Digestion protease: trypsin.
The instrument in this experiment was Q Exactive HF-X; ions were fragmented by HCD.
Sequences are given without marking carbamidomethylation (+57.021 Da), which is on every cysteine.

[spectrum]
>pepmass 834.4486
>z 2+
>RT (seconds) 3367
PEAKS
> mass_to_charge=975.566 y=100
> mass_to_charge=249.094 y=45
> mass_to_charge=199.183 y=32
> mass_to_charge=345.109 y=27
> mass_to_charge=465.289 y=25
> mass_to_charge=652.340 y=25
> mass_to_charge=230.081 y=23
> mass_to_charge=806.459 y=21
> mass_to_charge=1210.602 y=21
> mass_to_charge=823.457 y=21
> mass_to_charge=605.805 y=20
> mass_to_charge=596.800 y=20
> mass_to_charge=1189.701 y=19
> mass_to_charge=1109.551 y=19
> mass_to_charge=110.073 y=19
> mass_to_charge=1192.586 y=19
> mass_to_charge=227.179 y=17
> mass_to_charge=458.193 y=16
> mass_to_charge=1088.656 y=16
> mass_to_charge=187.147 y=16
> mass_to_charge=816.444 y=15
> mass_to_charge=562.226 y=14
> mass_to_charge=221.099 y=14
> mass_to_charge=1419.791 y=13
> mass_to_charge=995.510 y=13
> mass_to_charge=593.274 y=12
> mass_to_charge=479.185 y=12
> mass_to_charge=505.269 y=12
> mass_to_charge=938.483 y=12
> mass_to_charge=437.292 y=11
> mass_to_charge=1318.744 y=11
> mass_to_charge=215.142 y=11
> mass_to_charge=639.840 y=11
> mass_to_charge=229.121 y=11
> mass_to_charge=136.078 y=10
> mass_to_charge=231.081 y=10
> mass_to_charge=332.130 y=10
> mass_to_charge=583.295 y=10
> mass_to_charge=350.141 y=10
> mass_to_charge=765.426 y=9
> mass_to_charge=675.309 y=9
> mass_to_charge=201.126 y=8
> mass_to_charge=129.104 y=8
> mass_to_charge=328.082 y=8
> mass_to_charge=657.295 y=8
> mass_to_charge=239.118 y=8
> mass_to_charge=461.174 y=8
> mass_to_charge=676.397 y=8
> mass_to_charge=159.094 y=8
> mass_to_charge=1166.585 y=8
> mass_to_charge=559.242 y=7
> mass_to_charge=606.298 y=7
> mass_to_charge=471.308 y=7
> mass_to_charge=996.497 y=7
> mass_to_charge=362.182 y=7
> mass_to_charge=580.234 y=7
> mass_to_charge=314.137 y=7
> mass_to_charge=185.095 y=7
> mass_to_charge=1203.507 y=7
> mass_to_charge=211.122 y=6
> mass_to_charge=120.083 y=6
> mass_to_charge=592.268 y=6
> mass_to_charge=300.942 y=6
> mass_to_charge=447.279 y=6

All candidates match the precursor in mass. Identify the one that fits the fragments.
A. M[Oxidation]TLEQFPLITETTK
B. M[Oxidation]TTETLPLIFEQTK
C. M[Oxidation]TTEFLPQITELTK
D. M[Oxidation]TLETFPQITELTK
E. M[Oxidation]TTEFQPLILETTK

Best fit: B

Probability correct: 90%
Peak identities:
immonium F 120.083
y1-H2O 129.104
b2-CH4SO 185.095
a2 221.099
b2-H2O 231.081
b2 249.094
b3-H2O 332.130
b3 350.141
b4-H2O 461.174
b4 479.185
y4 505.269
b5-H2O 562.226
b5 580.234
y5 652.340
b6-H2O 675.309
y6 765.426
y8 975.566
y9 1088.656
y10 1189.701
y11 1318.744
y12 1419.791